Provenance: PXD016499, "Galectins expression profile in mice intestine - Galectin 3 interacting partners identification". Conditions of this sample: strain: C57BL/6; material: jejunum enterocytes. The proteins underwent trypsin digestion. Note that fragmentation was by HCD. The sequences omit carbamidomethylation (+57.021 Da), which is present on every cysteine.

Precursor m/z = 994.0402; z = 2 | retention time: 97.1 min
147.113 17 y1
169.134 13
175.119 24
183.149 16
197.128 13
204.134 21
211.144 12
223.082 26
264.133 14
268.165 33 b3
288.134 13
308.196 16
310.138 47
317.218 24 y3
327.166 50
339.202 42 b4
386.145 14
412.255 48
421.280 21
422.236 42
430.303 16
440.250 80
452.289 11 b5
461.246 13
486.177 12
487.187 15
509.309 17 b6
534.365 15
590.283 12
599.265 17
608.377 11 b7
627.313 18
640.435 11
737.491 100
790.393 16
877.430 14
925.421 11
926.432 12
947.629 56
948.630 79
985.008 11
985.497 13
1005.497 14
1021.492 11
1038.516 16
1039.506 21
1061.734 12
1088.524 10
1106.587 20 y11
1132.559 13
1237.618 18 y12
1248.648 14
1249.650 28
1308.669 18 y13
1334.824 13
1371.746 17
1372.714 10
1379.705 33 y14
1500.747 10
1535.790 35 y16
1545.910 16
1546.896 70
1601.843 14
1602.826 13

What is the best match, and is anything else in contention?
APVAIGVAAMSTAQMLASGLK (0.99)

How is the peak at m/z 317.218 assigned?
At m/z 317.218: y3, corresponding to the last 3 residues (GLK), charge 1+.